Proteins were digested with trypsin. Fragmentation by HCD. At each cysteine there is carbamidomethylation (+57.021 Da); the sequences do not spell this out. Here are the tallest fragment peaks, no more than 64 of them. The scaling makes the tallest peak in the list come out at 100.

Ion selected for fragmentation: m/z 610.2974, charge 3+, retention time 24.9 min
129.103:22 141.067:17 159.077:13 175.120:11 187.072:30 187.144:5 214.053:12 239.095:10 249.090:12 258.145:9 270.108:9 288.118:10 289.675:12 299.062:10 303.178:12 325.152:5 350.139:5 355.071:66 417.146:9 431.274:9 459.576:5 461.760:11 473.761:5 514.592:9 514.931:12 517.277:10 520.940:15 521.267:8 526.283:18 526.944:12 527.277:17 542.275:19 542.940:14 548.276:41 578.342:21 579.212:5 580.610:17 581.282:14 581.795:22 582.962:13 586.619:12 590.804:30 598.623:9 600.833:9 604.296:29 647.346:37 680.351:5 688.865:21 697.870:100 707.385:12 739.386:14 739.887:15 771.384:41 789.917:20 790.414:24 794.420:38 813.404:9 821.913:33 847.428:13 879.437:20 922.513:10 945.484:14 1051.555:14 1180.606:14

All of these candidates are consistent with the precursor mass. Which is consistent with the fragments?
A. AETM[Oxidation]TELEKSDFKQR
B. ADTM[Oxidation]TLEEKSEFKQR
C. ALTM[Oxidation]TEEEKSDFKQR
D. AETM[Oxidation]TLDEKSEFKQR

The answer is B.

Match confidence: 99%
Peaks accounted for:
* 697.870 = y11++
* 548.276 = y13+++
* 771.384 = y12++
* 794.420 = y6+
* 647.346 = y10++
* 821.913 = y13++
* 187.072 = b2+
* 590.804 = y9++
* 604.296 = parent-H2O+++
* 790.414 = y13-CH4SO++ isotope
* 581.795 = y9-H2O++
* 578.342 = y4+
* 688.865 = y11-H2O++
* 789.917 = y13-CH4SO++
* 526.283 = y8++
* 739.887 = y12-CH4SO++ isotope
* 739.386 = y12-CH4SO++
* 1180.606 = y9+
* 1051.555 = y8+
* 159.077 = a2+
* 514.931 = y12+++ isotope
* 289.675 = y4++
* 707.385 = y5+
* 249.090 = int TM[Oxidation]
* 303.178 = y2+
* 586.619 = y14+++
* 461.760 = y7++
* 175.120 = y1+
* 922.513 = y7+
* 288.118 = b3+
* 517.277 = y8-H2O++
* 258.145 = int EK
* 270.108 = b3-H2O+
* 417.146 = b4-H2O+
* 431.274 = y3+
* 813.404 = y13-NH3++
* 514.592 = y12+++
* 350.139 = int TM[Oxidation]T